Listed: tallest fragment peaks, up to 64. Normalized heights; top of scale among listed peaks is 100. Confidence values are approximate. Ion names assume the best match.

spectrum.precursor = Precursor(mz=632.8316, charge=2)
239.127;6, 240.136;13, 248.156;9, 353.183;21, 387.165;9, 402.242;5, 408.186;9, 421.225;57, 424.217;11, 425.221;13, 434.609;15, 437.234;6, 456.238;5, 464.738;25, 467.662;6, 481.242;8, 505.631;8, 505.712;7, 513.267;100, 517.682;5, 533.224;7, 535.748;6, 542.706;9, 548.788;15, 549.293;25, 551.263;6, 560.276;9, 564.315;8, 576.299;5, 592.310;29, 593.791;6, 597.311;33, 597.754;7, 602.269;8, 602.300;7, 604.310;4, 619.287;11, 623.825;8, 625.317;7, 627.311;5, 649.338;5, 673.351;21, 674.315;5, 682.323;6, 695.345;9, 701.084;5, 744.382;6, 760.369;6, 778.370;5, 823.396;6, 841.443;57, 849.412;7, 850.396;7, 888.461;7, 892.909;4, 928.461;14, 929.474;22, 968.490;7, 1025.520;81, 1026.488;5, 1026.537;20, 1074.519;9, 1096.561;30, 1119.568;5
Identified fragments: 240.136 -> b3, 248.156 -> y2, 353.183 -> int PAPS, 421.225 -> y8^2+, 424.217 -> b5, 464.738 -> y9^2+, 513.267 -> y10^2+, 548.788 -> y11^2+, 564.315 -> a7, 576.299 -> y5, 592.310 -> b7, 597.311 -> y12^2+, 623.825 -> prec-H2O^2+, 673.351 -> y6, 744.382 -> y7, 841.443 -> y8, 888.461 -> b10, 928.461 -> y9, 1025.520 -> y10, 1096.561 -> y11
Top candidate: APAPSPAPAQETK
Confidence: 0.99
Also possible: none found
Modifications: none; Chemical formula: C55H89N15O19; Calculated monoisotopic mass: 1263.6459 Da; Error: +2.2 ppm; Intensity explained: 61%; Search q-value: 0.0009; Species: Acetivibrio thermocellus; Neutral mass: 1263.649 Da; Residues the ladder does not order: A9-Q10, T12-K13

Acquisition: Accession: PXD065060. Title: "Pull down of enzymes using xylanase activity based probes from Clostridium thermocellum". Derived from Acetivibrio thermocellus DSM 2360. Sample details: strain: DSM 2360; material: secretome; medium: MTC medium with cellobiose; treatment: vehicle (DMSO). The digestion used trypsin. Instrument of acquisition: timsTOF HT.